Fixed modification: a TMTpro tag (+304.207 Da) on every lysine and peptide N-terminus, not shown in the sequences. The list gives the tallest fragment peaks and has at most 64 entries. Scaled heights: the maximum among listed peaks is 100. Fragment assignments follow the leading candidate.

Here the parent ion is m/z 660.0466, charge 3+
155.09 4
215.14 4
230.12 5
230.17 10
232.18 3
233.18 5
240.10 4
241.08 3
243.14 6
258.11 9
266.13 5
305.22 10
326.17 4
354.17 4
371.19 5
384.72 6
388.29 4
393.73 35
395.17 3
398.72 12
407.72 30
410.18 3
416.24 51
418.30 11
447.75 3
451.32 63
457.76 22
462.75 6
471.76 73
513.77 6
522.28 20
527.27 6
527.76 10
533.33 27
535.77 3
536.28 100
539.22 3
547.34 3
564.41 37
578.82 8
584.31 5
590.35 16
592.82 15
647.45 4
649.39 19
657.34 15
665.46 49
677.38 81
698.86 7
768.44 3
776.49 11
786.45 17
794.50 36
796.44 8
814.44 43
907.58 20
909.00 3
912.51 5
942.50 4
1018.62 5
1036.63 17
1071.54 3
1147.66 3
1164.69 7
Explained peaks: 215.14 (internal TL), 230.12 (internal QE-CO), 240.10 (internal QE-H2O), 243.14 (internal EL), 258.11 (internal QE), 266.13 (internal HQ), 305.22 (intact tag), 371.19 (internal QEL), 395.17 (internal HQE), 398.72 (b5-H2O^2), 407.72 (b5^2), 410.18 (internal GSHQ), 418.30 (b1), 451.32 (y1), 462.75 (b6-H2O^2), 471.76 (b6^2), 527.27 (b7-H2O^2), 527.76 (b7-NH3^2), 533.33 (b2), 536.28 (b7^2), 564.41 (y2), 584.31 (b8-NH3^2), 590.35 (b3), 592.82 (b8^2), 647.45 (y3-H2O), 649.39 (a4), 657.34 (b9^2), 665.46 (y3), 677.38 (b4), 698.86 (b10-H2O^2), 776.49 (y4-H2O), 786.45 (a5), 794.50 (y4), 796.44 (b5-H2O), 814.44 (b5), 907.58 (y5), 942.50 (b6), 1018.62 (y6-H2O), 1036.63 (y6), 1071.54 (b7), 1147.66 (y7-NH3), 1164.69 (y7)
Proposed sequence: LDGSHQELETLK [confident, 99%]
Modified residues: only the fixed ones | Mass error: +7.7 ppm | Cleavages seen: 11 of 11 | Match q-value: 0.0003 | Taxon: Mus musculus | Observed mass: 1977.118 Da | Order not fixed by the main ion series: none

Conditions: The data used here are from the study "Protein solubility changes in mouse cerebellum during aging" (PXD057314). Species of origin: Mus musculus. Sample details: run type: fraction series; material: cerebellum; fraction: 64. For digestion, trypsin was used. Instrument used: Orbitrap Exploris 480. Fragmentation used: HCD.